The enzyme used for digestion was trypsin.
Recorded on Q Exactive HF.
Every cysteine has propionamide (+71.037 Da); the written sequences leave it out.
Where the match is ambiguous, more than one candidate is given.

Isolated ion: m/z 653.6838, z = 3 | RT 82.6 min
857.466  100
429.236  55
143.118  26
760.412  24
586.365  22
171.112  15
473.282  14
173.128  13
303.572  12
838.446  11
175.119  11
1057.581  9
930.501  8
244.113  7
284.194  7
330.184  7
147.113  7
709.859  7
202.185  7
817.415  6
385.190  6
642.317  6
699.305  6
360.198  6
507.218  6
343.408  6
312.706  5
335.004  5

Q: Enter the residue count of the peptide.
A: 17 residues.

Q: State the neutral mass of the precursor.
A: From (m/z − 1.00728) × 3 we get 1958.030 Da.

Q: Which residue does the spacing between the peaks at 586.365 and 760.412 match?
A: With a residue mass of 174.046, cysteine (C) with propionamide matches the gap of 174.047.

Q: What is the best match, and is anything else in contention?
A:
  GIENEVFLSLPCILNAR (prob. 0.99)

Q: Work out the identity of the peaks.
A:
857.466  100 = y(7)
429.236  55 = y(7)(2+)
143.118  26 = a(2)
760.412  24 = y(6)
586.365  22 = y(5)
171.112  15 = b(2)
473.282  14 = y(4)
173.128  13 = unknown
303.572  12 = unknown
838.446  11 = unknown
175.119  11 = y(1)
1057.581  9 = y(9)
930.501  8 = unknown
244.113  7 = unknown
284.194  7 = unknown
330.184  7 = unknown
147.113  7 = unknown
709.859  7 = unknown
202.185  7 = unknown
817.415  6 = unknown
385.190  6 = int(LPC)
642.317  6 = unknown
699.305  6 = unknown
360.198  6 = y(3)
507.218  6 = unknown
343.408  6 = unknown
312.706  5 = unknown
335.004  5 = unknown